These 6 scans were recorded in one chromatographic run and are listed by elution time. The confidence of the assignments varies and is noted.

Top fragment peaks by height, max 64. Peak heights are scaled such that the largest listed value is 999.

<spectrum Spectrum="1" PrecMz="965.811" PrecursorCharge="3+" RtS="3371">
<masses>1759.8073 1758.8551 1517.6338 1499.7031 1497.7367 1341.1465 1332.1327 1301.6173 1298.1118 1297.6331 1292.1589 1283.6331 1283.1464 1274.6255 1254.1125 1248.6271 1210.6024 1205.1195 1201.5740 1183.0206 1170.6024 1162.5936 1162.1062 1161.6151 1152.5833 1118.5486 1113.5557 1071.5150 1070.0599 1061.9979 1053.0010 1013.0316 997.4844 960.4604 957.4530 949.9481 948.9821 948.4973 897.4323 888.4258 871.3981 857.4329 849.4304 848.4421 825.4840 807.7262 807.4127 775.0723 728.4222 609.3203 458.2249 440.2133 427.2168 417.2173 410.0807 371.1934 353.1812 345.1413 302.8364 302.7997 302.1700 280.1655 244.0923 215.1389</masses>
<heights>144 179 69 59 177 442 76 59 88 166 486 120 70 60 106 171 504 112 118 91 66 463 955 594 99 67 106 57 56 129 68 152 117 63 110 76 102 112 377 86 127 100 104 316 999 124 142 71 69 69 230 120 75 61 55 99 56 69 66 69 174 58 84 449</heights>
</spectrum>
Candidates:
- TISSSPSIESLPGGREFTGS[Phospho]PPPSATKK	fair, 65%
- TISSSPSIESLPGGREFT[Phospho]GSPPPSATKK	speculative, 10%
- none of these	speculative, 25%
Measured neutral mass: 2894.411 Da
Assignments, assuming the first:
* 825.48 = y8
* 1161.62 = y23-H3PO4++
* 1210.60 = y23++
* 1292.16 = y26-H3PO4++
* 215.14 = b2
* 1341.15 = y26++
* 897.43 = y17++
* 848.44 = y17-H3PO4++
* 458.22 = b5-H2O
* 302.17 = b3
* 1248.63 = y25-H3PO4++
* 1297.63 = y12
* 1013.03 = y20-H3PO4++
* 1062.00 = y20++
* 1201.57 = y23-H2O++
* 997.48 = y19++
* 1205.12 = y24-H3PO4++
* 948.50 = y19-H3PO4++
* 1254.11 = y24++
* 371.19 = b4-H2O
* 888.43 = y17-H2O++
* 1332.13 = y26-H2O++
* 427.22 = internal-PSIE
* 728.42 = y7
* 1053.00 = y20-H2O++
* 1118.55 = y21++
* 353.18 = internal-PPSA

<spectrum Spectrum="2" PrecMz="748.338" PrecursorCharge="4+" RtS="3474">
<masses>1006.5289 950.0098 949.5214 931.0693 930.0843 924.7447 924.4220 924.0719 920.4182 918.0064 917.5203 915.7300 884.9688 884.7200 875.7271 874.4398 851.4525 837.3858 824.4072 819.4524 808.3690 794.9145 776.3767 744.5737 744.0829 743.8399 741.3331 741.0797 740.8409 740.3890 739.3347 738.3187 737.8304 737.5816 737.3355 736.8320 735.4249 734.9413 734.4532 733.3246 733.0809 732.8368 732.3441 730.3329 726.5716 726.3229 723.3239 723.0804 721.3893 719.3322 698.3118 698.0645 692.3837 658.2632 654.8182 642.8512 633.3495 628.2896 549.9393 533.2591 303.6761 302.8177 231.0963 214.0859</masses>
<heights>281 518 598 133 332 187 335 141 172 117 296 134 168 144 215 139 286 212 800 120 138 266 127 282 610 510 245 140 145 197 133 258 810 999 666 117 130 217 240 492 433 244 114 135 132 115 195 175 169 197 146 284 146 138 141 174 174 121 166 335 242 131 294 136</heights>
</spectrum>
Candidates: unassigned
Measured neutral mass: 2989.323 Da

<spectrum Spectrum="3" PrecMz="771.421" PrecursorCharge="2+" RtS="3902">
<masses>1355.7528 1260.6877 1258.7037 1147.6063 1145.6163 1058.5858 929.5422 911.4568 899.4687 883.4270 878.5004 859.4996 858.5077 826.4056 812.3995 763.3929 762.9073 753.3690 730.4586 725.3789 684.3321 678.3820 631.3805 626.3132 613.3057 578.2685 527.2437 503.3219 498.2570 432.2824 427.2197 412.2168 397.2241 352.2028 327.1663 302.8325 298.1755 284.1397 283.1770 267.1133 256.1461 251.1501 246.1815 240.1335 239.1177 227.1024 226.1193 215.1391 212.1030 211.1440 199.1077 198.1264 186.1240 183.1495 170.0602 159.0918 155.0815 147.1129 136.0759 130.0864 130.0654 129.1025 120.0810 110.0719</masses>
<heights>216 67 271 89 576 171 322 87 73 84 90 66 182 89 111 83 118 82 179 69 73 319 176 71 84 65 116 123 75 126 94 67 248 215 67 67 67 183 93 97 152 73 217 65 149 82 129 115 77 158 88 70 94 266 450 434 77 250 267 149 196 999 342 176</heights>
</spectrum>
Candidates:
- WPLSEAQVQASVVK	firm, 99%
Theoretical neutral mass: 1540.8249 Da; Cleavages seen: 12 of 13; Measured neutral mass: 1540.827 Da
Assignments:
* 129.10 = y1-H2O
* 1145.62 = y11
* 159.09 = immonium W
* 929.54 = y9
* 678.38 = y13++
* 1258.70 = y12
* 183.15 = internal-PL-CO
* 147.11 = y1
* 397.22 = b3
* 246.18 = y2
* 1355.75 = y13
* 284.14 = b2
* 858.51 = y8
* 631.38 = y6
* 1058.59 = y10
* 211.14 = internal-PL
* 256.15 = a2
* 130.09 = y1-NH3
* 432.28 = y4
* 503.32 = y5
* 762.91 = precursor-NH3++
* 812.40 = b7
* 427.22 = internal-PLSE
* 911.46 = b8
* 613.31 = b5
* 498.26 = internal-PLSEA
* 684.33 = b6
* 626.31 = internal-PLSEAQ
* 298.18 = internal-PLS

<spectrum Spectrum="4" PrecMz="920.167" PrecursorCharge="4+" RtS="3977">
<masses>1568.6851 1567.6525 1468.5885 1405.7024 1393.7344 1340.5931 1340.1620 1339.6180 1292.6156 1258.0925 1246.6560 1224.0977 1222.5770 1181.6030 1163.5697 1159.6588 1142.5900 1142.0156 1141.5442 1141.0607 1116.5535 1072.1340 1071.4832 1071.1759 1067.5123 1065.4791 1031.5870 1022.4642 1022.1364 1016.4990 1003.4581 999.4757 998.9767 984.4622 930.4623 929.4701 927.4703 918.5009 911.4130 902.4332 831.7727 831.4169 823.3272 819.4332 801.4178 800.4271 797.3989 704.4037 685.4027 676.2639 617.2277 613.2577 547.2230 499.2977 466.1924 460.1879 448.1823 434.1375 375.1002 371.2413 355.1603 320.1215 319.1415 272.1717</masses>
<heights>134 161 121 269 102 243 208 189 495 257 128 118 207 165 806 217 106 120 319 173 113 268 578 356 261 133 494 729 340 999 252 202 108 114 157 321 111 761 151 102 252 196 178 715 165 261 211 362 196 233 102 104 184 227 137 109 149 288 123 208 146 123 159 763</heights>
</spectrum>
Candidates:
- YSSQFGGGSQYAYFHEEDETSFQLVDTARTQK with an M+1 precursor	good, 90%
Theoretical neutral mass: 3675.6390 Da; Cleavages seen: 14 of 31; Measured neutral mass: 3676.639 Da (M+1 peak)
Assignments:
* 918.50 = y8
* 1022.46 = y27+++ isotope
* 819.43 = y7
* 1031.59 = y9
* 704.40 = y6
* 1071.18 = y28+++
* 1022.14 = y27+++
* 1067.51 = y18++
* 1258.09 = y21++
* 1159.66 = y10
* 1222.58 = y20++
* 999.48 = y17++ isotope
* 1339.62 = y22++
* 1141.06 = y19++
* 801.42 = y7-H2O
* 319.14 = internal-FGGG
* 448.18 = b4-H2O
* 466.19 = b4
* 320.12 = b3-H2O
* 998.98 = y17++
* 613.26 = b5
* 1393.73 = y12

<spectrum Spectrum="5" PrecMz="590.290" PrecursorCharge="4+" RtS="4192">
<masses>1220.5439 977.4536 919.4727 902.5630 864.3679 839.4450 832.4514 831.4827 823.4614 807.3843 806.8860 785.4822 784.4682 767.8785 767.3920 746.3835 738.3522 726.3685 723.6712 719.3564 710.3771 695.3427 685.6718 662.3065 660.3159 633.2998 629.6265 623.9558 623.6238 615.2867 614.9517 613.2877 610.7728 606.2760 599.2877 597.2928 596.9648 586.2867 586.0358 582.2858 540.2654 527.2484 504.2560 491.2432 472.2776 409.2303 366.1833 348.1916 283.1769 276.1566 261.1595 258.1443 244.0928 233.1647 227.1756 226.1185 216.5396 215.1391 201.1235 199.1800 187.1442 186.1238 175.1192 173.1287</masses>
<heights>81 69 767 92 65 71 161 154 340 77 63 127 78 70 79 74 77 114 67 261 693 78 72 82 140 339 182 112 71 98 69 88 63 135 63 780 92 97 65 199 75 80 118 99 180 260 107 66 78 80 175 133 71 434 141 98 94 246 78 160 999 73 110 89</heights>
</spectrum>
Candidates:
- ARFEELNADLFRGTLDPVEK and a calcium ion in place of two protons (+37.947 Da), position not fixed by the fragments	tentative, 40%
- none of these	tentative, 60%
Measured neutral mass: 2357.131 Da
Assignments:
* 633.30 = b5
* 629.63 = b16+++
* 472.28 = y4
* 258.14 = y2-H2O
* 504.26 = b4
* 615.29 = b5-H2O
* 586.29 = precursor-NH3++++ isotope
* 276.16 = y2
* 807.38 = y14++ isotope
* 746.38 = b6
* 586.04 = precursor-NH3++++
* 806.89 = y14++

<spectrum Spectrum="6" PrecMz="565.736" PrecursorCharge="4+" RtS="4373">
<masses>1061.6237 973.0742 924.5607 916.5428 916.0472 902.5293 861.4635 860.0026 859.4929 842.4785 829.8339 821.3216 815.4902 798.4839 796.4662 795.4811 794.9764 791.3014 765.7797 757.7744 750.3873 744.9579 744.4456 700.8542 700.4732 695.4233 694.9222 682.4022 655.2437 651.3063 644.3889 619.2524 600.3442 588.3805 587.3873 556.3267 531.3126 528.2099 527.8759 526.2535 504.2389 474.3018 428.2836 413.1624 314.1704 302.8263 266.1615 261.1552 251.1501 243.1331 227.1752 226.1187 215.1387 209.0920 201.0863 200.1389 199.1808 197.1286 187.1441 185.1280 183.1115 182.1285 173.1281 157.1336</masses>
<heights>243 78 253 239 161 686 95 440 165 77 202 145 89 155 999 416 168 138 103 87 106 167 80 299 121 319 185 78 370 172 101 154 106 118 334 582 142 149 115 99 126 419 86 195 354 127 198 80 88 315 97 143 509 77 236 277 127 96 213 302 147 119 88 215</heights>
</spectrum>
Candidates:
- LENNMPFFYDYHFNENK plus a potassium ion in place of a proton (+37.956 Da), site not determined	tentative, 40%
- none of these	tentative, 60%
Measured neutral mass: 2258.915 Da
Assignments:
* 215.14 = a2
* 243.13 = b2
* 829.83 = y12++
* 651.31 = y5
* 821.32 = y12-NH3++
* 504.24 = y4
* 261.16 = y2

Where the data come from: The sample derives from Mus musculus. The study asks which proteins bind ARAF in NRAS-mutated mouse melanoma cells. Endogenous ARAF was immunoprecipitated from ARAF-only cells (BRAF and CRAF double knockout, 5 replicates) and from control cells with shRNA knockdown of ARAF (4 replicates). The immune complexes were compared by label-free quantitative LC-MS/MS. Sample conditions: strain: NRAS-mutated mouse melanoma cells; material: cultured melanoma cells; medium: HAM F-12 with 10% fetal bovine serum; extract: anti-ARAF immunoprecipitation, on-bead tryptic digest. Protein cleavage by trypsin. MS instrument: Q Exactive HF-X | fragmentation: HCD.